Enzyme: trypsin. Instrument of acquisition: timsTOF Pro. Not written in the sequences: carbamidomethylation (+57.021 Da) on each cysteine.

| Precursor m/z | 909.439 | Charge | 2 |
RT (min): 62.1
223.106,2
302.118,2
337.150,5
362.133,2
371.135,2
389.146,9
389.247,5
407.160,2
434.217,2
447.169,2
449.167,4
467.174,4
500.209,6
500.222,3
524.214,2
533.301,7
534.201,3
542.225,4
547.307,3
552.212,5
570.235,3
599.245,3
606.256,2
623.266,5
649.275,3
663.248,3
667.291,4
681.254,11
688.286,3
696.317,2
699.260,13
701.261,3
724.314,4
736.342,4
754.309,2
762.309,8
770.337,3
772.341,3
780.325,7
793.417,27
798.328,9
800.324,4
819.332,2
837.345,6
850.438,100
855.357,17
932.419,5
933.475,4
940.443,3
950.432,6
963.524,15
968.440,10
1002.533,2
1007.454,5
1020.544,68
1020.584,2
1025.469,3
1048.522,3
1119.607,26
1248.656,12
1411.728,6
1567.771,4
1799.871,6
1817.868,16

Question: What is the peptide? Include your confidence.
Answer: MTSSYEVGIGPYGSITR (secure)

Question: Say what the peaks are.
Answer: y3 (389.247), y5 (533.301), y7 (793.417), y8 (850.438), y9 (963.524), y10 (1020.544), y11 (1119.607), y12 (1248.656), y13 (1411.728), b4 (407.160), b6 (699.260), b7 (798.328), b8 (855.357), b9 (968.440), b10 (1025.469), y10-H2O (1002.533), y15-H2O (1567.771), b3-H2O (302.118), b4-H2O (389.146), b5-H2O (552.212), b6-H2O (681.254), b7-H2O (780.325), b8-H2O (837.345), b9-H2O (950.432), b10-H2O (1007.454), a7 (770.337), a9 (940.443), parent (1817.868), int. SSYE (467.174)

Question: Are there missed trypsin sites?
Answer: Zero.

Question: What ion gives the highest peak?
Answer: Identity of m/z 850.438: y8 - the last 8 residues (GPYGSITR), charge 1+.